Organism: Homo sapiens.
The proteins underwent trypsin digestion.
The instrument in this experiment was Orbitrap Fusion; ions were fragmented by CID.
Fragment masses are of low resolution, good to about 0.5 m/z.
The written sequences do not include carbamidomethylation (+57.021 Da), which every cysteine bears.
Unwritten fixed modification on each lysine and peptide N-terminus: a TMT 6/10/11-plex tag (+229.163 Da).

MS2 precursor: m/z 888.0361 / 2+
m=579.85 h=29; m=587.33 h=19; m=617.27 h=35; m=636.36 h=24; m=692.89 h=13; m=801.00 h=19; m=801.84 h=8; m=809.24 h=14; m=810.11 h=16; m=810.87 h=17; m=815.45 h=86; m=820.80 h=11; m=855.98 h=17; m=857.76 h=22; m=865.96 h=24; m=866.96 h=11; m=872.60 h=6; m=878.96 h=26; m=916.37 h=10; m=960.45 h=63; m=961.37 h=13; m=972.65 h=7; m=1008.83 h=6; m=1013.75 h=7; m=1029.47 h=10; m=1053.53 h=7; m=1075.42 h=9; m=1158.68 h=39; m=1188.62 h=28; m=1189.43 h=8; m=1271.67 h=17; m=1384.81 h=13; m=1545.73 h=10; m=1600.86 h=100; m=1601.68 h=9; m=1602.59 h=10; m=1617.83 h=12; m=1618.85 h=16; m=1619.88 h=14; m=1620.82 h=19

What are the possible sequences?
1) KIDTIEIITDR, 99%

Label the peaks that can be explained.
579.85 b6(2+) | 587.33 b1 | 617.27 y5 | 636.36 b7(2+) | 692.89 b8(2+) | 801.00 b10(2+) | 815.45 b3 | 878.96 p-H2O(2+) | 916.37 b4 | 960.45 y8 | 961.37 y8 iso1 | 1029.47 b5 | 1075.42 y9 | 1158.68 b6 | 1188.62 y10 | 1189.43 y10 iso1 | 1271.67 b7 | 1384.81 b8 | 1600.86 b10 | 1601.68 b10 iso1

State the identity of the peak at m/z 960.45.
The signal at m/z 960.45 is annotated y8: the last 8 residues (TIEIITDR), charge 1+.

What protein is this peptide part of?
Heterogeneous nuclear ribonucleoproteins A2/B1 (HNRNPA2B1, P22626), residues 137 to 147.

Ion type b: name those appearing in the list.
b1, b3, b4, b5, b6, b7, b8 and b10.

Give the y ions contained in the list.
y5, y8, y9 and y10.